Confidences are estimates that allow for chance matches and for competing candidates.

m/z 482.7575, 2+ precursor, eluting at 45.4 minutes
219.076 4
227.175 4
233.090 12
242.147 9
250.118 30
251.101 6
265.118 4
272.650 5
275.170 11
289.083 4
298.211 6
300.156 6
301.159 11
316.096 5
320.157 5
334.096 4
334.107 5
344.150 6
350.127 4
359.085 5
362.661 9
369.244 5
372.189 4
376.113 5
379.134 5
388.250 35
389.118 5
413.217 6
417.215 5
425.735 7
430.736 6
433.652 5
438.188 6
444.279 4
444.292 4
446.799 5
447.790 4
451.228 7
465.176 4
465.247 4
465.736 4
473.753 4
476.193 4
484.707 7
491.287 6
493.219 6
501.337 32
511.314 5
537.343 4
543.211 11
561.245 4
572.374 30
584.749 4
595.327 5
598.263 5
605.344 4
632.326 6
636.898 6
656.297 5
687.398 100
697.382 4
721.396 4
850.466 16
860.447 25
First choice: NYDAIIAGK (0.99)
Calculated monoisotopic mass: 963.5025 Da
Precursor error: -2.2 ppm
Share of listed intensity explained: 51%
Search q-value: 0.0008
Peptide ends: one end was not made by the enzyme
Explained peaks:
219.076 4 ?
227.175 4 int(II)
233.090 12 ?
242.147 9 int(IAG)
250.118 30 a2
251.101 6 ?
265.118 4 ?
272.650 5 ?
275.170 11 y3
289.083 4 ?
298.211 6 int(AII)
300.156 6 int(DAI)
301.159 11 ?
316.096 5 ?
320.157 5 ?
334.096 4 ?
334.107 5 ?
344.150 6 ?
350.127 4 ?
359.085 5 ?
362.661 9 ?
369.244 5 ?
372.189 4 ?
376.113 5 b3-NH3
379.134 5 ?
388.250 35 y4
389.118 5 ?
413.217 6 ?
417.215 5 ?
425.735 7 y8^2
430.736 6 ?
433.652 5 ?
438.188 6 ?
444.279 4 ?
444.292 4 ?
446.799 5 ?
447.790 4 ?
451.228 7 ?
465.176 4 ?
465.247 4 ?
465.736 4 ?
473.753 4 precursor-H2O^2
476.193 4 ?
484.707 7 ?
491.287 6 ?
493.219 6 ?
501.337 32 y5
511.314 5 ?
537.343 4 ?
543.211 11 ?
561.245 4 ?
572.374 30 y6
584.749 4 ?
595.327 5 ?
598.263 5 ?
605.344 4 ?
632.326 6 ?
636.898 6 ?
656.297 5 ?
687.398 100 y7
697.382 4 ?
721.396 4 ?
850.466 16 y8
860.447 25 ?

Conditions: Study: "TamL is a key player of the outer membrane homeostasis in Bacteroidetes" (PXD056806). The biological source of the sample is Flavobacterium johnsoniae. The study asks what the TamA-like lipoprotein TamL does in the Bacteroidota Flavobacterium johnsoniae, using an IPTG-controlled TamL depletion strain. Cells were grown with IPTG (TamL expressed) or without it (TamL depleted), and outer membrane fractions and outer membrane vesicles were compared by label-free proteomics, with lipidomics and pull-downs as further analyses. Experimental condition: medium: CYE medium. The peptides result from digestion with trypsin. Mass spectrometer: timsTOF Pro.